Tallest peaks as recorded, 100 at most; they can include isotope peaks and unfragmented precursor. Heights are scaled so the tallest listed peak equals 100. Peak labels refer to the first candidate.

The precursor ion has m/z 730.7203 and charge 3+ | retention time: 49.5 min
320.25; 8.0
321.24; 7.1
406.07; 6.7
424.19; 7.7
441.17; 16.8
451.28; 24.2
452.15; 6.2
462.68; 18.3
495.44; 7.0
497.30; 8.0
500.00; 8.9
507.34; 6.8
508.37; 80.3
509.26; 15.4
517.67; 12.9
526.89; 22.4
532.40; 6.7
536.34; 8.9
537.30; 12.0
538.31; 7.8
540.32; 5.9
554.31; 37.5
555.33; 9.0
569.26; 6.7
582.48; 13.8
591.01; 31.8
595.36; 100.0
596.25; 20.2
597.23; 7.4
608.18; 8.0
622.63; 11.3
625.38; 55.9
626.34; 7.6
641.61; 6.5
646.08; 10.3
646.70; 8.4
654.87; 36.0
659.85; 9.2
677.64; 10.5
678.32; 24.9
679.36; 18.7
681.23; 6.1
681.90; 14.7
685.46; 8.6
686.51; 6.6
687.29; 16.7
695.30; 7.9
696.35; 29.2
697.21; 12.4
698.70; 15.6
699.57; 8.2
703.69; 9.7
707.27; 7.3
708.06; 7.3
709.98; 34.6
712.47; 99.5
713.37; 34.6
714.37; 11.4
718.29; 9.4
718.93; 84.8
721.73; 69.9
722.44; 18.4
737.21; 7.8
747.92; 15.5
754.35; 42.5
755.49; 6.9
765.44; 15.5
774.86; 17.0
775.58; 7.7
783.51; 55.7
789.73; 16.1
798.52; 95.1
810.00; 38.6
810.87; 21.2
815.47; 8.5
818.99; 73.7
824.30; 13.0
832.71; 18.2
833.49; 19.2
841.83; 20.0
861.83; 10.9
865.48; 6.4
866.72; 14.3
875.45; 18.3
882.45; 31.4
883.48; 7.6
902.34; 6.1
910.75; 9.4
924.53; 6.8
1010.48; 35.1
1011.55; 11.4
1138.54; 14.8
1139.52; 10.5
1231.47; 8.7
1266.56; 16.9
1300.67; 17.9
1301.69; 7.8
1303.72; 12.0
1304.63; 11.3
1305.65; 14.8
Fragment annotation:
ion	m/z
y3	595.36
b14++	798.52
y10++	718.93
y2	508.37
y12++	818.99
b6	625.38
y11++	783.51
b7	754.35
b5	554.31
y9++	654.87
b9	1010.48
y8++	591.01
b8	882.45
y4	696.35
y1	451.28
y7++	526.89
y3 isotope	596.25
b15++	841.83
y13++	875.45
b11	1266.56
b4	441.17
b13++	747.92
y2 isotope	509.26
b10	1138.54
b12-H2O++	681.90
y4 isotope	697.21
b5-NH3	537.30
b9 isotope	1011.55
b10 isotope	1139.52
b5 isotope	555.33
b5-H2O	536.34
b4-NH3	424.19
b8 isotope	883.48
b6 isotope	626.34
b7 isotope	755.49
y6	924.53
b8-NH3	865.48
y1 isotope	452.15
Possible sequences:
1. LQQALAEQQQQNNTSGK(+304.21), 0.99
Modifications: a TMTpro tag on K17
Molecular formula: C84[13C]7H153N27[15N]2O33
Matched intensity: 55%
Cleavages seen: 12 of 16
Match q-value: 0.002
Protein match: Mediator of RNA polymerase II transcription subunit 31 (MED31, Q9Y3C7)
Taxon: Homo sapiens
Stretches of unproven order: L1-A4

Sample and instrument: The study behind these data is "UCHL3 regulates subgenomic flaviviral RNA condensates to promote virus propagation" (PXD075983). Source organism: Homo sapiens. Conditions of this sample: strain: HEK293; material: streptavidin pulldown of cell lysate; extract: biotinylated proteins (BASU proximity labelling, streptavidin enrichment); mixed conditions: ZIKV sfRNA-BoxB or control RNA motif, Zika virus or mock infection. Proteins were cut into peptides with trypsin. Fragmentation was carried out by CID, with Q Exactive HF as the instrument. Fragment tolerance: 0.5 m/z.